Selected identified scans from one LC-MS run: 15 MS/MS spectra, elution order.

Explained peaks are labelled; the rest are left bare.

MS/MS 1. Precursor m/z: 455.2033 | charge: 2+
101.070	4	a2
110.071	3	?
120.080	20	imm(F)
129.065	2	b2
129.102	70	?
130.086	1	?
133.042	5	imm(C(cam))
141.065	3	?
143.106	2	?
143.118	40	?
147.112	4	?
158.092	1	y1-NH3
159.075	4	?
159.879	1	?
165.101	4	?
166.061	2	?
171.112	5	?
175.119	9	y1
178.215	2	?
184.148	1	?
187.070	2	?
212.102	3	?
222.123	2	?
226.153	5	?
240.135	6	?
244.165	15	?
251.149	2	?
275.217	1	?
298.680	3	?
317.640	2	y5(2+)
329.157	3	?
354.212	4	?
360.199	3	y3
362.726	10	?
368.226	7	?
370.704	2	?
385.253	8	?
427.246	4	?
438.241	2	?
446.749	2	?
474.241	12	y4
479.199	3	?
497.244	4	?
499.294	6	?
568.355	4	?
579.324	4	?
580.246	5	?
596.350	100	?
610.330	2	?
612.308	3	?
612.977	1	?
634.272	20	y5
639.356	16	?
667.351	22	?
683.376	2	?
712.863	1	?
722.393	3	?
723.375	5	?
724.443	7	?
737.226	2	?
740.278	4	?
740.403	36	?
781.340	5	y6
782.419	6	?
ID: GAFC(cam)NGQR
How sure: 0.90
Other contenders: none found
Monoisotopic mass: 908.3923 Da; Mass error: -0.3 ppm; Backbone bonds with an ion: 5 of 7; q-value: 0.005

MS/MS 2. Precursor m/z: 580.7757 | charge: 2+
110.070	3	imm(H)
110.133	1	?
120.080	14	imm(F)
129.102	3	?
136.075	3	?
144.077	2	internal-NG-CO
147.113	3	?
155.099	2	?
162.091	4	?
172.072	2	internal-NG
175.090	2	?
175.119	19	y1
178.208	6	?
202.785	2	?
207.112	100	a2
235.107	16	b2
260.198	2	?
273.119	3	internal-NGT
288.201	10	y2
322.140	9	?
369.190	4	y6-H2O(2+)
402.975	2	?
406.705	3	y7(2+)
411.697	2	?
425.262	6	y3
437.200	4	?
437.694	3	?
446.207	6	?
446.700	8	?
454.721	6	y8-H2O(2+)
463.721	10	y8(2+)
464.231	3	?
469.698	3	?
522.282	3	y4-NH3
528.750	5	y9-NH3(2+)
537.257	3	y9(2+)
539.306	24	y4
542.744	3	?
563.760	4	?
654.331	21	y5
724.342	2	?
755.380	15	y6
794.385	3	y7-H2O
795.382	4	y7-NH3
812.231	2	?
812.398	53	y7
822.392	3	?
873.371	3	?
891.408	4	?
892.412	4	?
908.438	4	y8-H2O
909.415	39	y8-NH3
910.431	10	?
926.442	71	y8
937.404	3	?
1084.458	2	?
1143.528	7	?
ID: SFNGTDNHIR
How sure: 0.99
Other contenders: none found
Monoisotopic mass: 1159.5370 Da; Mass error: -0.2 ppm; Backbone bonds with an ion: 9 of 9; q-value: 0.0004

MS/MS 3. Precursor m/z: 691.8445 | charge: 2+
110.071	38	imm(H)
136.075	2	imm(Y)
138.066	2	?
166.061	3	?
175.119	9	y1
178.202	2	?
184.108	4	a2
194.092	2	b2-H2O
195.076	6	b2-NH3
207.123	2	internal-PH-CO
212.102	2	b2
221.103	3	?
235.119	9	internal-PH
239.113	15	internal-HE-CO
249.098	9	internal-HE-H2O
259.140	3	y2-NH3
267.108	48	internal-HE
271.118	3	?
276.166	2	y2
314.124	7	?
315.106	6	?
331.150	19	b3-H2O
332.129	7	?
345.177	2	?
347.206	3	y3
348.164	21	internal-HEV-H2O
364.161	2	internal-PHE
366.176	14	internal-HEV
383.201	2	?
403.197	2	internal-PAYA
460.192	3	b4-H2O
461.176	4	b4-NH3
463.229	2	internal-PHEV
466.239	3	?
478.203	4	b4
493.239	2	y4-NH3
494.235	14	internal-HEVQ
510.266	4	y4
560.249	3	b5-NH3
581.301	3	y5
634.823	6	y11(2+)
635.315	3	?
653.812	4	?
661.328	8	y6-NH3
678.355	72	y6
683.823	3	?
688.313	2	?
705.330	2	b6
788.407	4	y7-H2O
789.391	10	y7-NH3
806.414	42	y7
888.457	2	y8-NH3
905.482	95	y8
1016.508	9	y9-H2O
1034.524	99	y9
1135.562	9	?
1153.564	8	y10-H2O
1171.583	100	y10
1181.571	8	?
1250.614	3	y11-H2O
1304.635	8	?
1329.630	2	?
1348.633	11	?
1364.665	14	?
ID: NPHEVQPAYATR
How sure: 0.99
Other contenders: none found
Monoisotopic mass: 1381.6739 Da; Mass error: +0.4 ppm; Backbone bonds with an ion: 11 of 11; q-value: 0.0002

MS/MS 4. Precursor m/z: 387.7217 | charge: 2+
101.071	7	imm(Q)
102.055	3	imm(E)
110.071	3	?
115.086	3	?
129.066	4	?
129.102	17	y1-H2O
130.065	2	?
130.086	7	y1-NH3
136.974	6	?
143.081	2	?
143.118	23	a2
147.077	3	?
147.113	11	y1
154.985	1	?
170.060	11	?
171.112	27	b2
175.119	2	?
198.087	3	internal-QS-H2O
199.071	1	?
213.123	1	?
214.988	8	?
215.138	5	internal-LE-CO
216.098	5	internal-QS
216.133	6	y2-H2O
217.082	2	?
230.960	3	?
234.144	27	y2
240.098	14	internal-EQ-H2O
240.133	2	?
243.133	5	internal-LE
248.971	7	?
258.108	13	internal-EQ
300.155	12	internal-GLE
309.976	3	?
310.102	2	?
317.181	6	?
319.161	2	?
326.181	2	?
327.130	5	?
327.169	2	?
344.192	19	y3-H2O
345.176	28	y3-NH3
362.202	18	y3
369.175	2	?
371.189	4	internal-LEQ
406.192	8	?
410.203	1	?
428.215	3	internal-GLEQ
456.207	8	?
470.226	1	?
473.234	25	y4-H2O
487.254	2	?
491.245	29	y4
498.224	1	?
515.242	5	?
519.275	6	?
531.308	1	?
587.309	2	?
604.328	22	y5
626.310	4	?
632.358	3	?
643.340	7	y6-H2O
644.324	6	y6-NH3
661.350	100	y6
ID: LGLEQSK
How sure: 0.99
Other contenders: none found
Monoisotopic mass: 773.4283 Da; Mass error: +0.7 ppm; Backbone bonds with an ion: 6 of 6; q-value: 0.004

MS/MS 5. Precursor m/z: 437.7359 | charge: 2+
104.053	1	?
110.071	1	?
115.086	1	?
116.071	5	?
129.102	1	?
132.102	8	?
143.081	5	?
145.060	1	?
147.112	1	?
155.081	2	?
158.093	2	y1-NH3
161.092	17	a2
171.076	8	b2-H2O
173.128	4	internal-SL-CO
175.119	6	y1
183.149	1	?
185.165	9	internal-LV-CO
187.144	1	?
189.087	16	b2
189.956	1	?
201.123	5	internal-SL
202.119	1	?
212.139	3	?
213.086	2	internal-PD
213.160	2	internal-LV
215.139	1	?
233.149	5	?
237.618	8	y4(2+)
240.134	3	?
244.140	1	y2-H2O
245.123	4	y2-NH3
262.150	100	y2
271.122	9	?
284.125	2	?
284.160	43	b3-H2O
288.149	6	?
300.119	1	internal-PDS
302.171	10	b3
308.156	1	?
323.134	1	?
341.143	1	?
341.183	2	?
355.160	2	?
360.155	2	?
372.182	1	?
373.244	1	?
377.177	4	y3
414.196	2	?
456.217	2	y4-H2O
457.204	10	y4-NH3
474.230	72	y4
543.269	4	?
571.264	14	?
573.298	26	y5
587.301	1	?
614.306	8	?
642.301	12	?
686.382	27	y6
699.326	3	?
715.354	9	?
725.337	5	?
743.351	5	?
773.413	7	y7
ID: TSLVPDSR
How sure: 0.99
Other contenders: none found
Monoisotopic mass: 873.4556 Da; Mass error: +1.9 ppm; Backbone bonds with an ion: 7 of 7; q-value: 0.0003

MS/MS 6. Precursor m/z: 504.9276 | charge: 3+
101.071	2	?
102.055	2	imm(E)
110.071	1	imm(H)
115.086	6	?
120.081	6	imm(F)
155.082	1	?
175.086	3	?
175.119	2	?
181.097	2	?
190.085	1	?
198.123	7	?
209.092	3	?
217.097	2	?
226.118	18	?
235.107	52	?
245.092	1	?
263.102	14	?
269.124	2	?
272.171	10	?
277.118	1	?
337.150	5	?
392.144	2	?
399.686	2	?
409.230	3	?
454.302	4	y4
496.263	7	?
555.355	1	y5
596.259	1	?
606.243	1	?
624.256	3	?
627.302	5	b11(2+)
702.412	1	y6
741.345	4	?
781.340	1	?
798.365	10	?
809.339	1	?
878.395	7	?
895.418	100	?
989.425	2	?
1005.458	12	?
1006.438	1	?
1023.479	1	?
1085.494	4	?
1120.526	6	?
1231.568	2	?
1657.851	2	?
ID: KHSEEAEFTPPLK
How sure: 0.90
Other contenders: none found
Monoisotopic mass: 1511.7620 Da; Mass error: -0.7 ppm; Backbone bonds with an ion: 4 of 12; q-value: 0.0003

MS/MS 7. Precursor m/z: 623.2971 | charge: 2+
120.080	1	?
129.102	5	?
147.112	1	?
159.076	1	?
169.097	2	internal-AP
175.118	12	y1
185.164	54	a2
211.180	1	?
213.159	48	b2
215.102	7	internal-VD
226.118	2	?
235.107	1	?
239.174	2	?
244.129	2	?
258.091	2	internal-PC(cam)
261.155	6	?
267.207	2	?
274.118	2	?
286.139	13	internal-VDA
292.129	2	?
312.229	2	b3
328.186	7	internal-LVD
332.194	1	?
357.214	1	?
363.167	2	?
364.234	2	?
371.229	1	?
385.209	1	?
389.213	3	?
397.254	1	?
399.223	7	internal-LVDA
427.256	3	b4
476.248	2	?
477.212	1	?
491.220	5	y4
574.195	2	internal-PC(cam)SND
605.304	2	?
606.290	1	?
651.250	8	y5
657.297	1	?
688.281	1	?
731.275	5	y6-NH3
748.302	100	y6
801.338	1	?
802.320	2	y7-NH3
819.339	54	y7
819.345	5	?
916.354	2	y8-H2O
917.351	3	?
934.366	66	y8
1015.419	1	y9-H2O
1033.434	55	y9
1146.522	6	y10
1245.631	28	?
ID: VLVDAPC(cam)SNDR
How sure: 0.99
Other contenders: none found
Monoisotopic mass: 1244.5819 Da; Mass error: -1.8 ppm; Backbone bonds with an ion: 8 of 10; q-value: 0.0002

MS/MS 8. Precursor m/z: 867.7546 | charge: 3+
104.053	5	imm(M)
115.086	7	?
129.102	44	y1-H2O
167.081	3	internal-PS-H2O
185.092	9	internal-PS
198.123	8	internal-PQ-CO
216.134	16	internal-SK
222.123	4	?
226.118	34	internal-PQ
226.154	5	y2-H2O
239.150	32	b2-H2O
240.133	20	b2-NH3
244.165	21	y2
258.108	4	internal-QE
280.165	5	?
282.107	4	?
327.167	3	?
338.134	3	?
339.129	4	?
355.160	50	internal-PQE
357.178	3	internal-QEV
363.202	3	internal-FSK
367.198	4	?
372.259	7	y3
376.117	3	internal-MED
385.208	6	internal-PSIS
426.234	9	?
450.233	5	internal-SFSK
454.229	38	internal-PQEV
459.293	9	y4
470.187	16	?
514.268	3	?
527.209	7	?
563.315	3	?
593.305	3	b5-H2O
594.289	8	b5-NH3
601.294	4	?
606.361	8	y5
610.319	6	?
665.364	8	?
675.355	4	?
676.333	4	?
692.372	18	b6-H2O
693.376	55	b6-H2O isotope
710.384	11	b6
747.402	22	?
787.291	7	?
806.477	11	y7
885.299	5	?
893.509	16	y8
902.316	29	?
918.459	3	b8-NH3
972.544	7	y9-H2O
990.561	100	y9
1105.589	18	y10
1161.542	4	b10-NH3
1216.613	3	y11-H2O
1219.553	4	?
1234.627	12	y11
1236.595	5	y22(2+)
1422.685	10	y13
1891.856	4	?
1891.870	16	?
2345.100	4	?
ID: QKPQEVPQENGMEDPSISFSKPK via the M+1 peak
How sure: 0.90
Other contenders: none found
Monoisotopic mass: 2599.2588 Da; Backbone bonds with an ion: 12 of 22

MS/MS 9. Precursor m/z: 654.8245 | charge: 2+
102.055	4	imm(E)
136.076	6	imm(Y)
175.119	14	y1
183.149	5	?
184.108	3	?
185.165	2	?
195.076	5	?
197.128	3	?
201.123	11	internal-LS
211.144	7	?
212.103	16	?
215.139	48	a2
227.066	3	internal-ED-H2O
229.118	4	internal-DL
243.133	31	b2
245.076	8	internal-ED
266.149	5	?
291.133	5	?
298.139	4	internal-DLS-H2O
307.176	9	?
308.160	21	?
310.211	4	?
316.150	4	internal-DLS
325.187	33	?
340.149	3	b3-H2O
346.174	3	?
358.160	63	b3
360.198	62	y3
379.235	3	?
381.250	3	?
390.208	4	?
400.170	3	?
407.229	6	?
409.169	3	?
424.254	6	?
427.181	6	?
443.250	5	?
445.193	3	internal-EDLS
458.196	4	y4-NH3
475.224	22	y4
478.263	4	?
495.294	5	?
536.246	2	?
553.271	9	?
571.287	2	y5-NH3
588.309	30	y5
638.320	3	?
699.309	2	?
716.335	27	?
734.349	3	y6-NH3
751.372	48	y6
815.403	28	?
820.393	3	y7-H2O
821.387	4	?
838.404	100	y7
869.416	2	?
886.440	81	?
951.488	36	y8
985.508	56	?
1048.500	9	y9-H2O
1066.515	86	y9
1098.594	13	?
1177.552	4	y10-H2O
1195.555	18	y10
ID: LEDLSYLDGQR
How sure: 0.99
Other contenders: none found
Monoisotopic mass: 1307.6357 Da; Mass error: -1.0 ppm; Backbone bonds with an ion: 9 of 10; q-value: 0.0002

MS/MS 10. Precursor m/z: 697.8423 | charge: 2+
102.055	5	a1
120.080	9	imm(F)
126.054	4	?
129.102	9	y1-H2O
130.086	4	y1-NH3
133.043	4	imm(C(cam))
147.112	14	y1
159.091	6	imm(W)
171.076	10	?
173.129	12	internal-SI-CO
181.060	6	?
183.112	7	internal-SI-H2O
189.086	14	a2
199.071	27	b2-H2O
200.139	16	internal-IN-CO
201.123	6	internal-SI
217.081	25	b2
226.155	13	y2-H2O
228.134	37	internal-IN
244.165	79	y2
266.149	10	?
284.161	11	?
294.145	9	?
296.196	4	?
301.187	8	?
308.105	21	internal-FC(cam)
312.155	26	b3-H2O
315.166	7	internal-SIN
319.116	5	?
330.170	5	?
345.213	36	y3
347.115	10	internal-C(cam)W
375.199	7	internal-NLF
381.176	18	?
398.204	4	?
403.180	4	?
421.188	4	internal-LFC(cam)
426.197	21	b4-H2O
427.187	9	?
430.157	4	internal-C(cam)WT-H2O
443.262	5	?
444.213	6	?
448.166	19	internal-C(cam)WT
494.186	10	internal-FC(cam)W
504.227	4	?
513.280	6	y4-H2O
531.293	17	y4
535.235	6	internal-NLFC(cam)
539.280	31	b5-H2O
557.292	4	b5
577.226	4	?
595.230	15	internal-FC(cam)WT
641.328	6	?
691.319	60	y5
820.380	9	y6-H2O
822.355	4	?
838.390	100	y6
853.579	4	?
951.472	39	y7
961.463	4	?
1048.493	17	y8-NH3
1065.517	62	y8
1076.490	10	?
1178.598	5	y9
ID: ESINLFC(cam)WTPK
How sure: 0.99
Other contenders: none found
Monoisotopic mass: 1393.6700 Da; Mass error: +0.0 ppm; Backbone bonds with an ion: 9 of 10; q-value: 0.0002

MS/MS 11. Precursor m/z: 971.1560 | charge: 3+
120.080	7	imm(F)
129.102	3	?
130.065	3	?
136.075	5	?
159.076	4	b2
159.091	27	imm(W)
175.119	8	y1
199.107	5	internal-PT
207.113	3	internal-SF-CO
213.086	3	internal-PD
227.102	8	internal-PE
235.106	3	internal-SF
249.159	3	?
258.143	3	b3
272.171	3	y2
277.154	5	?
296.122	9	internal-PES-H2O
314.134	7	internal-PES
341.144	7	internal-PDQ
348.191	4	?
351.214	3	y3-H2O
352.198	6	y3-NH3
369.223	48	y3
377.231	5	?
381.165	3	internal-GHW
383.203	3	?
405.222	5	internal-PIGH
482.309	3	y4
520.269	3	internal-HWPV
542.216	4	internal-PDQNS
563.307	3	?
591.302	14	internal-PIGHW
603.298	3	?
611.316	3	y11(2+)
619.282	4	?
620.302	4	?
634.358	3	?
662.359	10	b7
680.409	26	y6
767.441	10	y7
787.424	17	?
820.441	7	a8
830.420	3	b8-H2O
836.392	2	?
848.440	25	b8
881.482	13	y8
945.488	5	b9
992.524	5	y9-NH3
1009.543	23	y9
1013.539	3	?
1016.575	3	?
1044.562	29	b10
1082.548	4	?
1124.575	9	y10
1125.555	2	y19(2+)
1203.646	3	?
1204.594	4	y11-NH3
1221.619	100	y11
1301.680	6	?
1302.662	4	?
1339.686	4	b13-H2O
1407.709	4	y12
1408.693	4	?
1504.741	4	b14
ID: TGVPIGHWPVPESFWPDQNSPTLPPR
How sure: 0.99
Other contenders: none found
Monoisotopic mass: 2910.4453 Da; Mass error: +0.3 ppm; Backbone bonds with an ion: 17 of 25; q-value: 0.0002

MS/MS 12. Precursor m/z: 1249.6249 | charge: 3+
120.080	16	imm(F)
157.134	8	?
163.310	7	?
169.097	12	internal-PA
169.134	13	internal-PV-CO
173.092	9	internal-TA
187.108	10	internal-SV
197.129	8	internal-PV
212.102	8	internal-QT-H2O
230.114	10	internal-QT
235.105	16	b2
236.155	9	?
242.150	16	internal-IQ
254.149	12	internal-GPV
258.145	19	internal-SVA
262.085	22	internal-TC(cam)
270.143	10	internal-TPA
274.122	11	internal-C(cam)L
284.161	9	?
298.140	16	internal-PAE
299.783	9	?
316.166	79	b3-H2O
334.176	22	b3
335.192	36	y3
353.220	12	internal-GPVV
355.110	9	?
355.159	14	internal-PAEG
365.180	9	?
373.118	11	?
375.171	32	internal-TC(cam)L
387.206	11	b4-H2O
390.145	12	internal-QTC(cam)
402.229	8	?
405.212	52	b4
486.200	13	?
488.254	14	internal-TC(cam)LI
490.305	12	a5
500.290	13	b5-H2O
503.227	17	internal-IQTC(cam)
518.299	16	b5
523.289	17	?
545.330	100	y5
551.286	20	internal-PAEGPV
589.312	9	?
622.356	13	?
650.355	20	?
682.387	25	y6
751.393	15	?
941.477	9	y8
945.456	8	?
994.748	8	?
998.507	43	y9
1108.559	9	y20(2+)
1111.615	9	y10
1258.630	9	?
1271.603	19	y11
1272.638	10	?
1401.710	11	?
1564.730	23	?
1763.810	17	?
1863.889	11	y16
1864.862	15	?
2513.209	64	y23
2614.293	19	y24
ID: FSVAIQTC(cam)LITPAEGPVVTAQYEC(cam)LGC(cam)VHPISTK
How sure: 0.90
Other contenders: none found
Monoisotopic mass: 3745.8518 Da; Mass error: +0.3 ppm; Backbone bonds with an ion: 15 of 33; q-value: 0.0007

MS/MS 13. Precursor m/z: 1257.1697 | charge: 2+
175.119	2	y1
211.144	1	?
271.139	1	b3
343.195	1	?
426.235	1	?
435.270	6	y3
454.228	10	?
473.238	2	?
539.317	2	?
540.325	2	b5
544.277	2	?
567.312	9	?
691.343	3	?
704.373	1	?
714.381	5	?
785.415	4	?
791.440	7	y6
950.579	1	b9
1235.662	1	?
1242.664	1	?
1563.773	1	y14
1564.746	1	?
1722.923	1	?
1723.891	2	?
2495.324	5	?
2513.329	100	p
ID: AAQLRPISLPGVSSTEDLQDLFR
How sure: 0.90
Other contenders: none found
Monoisotopic mass: 2512.3286 Da; Mass error: -1.5 ppm; Backbone bonds with an ion: 6 of 22; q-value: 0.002

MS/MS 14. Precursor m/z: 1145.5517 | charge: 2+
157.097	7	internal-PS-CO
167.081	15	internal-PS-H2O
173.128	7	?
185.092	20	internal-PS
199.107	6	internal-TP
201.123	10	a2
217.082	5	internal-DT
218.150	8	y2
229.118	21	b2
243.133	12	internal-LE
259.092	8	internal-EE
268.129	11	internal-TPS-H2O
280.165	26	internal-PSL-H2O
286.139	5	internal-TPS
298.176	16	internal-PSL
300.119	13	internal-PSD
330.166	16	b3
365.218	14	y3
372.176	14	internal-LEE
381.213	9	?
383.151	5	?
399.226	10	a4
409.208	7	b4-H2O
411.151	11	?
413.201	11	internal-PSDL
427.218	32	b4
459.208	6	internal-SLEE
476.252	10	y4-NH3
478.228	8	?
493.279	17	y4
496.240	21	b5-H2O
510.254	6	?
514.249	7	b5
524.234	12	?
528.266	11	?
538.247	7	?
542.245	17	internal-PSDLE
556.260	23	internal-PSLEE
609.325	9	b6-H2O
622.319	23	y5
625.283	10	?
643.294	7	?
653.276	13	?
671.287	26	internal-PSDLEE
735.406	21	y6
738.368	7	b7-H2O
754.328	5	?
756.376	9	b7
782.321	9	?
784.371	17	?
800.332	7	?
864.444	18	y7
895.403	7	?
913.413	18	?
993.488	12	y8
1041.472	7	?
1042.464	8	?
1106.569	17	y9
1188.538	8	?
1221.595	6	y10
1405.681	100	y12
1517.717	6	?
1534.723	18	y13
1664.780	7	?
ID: IDTPSLEEPSDLEELEQFAK
How sure: 0.99
Other contenders: none found
Monoisotopic mass: 2289.0900 Da; Mass error: -0.5 ppm; Backbone bonds with an ion: 15 of 19; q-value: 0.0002

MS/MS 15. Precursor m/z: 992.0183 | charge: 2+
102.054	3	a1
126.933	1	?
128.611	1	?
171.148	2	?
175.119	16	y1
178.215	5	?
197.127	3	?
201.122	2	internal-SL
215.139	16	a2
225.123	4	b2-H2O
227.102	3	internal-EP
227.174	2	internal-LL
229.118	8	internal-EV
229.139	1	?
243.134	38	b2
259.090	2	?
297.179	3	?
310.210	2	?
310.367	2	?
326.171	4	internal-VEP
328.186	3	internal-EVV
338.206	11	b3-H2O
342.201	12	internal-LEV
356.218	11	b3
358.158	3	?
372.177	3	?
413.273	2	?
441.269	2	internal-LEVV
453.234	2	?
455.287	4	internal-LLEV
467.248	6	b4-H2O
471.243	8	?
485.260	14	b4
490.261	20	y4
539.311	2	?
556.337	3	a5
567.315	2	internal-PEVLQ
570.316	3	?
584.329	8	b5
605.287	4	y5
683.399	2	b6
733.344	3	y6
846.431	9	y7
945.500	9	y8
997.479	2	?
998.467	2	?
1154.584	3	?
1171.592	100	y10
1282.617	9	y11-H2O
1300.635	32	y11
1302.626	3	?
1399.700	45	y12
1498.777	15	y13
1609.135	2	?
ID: ELLEVVEPEVLQDSLDR
How sure: 0.99
Other contenders: none found
Monoisotopic mass: 1982.0208 Da; Mass error: +0.6 ppm; Backbone bonds with an ion: 12 of 16; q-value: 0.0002

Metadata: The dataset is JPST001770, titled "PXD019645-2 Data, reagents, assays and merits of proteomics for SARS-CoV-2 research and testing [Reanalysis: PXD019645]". Proteins were proteolysed with trypsin. MS/MS acquired on Orbitrap Fusion Lumos.